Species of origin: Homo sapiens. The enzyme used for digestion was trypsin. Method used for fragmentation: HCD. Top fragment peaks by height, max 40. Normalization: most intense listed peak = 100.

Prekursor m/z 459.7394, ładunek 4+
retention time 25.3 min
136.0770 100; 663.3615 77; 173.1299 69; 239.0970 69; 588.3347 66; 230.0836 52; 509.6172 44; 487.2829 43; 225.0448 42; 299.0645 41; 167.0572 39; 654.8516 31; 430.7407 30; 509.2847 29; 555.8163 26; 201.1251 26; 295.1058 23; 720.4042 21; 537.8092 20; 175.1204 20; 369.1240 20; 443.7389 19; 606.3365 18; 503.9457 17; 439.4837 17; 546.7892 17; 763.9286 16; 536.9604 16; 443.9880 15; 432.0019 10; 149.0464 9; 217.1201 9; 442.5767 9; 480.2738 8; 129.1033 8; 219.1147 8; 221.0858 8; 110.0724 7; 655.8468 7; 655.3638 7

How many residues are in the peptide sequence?
Number of residues: 15.

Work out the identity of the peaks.
110.0724 [H immonium], 136.0770 [Y immonium], 175.1204 [y1], 430.7407 [y7++], 442.5767 [y11+++], 443.7389 [parent-CH4SO++++], 443.9880 [parent-CH4SO++++ iso1], 480.2738 [y12+++], 487.2829 [y8++], 509.2847 [y13+++], 509.6172 [y13+++ iso1], 555.8163 [y9++], 606.3365 [y10++], 654.8516 [y11-NH3++], 663.3615 [y11++]

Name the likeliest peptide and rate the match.
YM(ox)SINTHLGKEQSRR [99%]

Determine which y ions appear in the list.
y1, y7, y8, y9, y10, y11, y12 and y13.

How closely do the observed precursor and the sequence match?
The calculated m/z comes out at 459.7350, for an error of +9.6 ppm.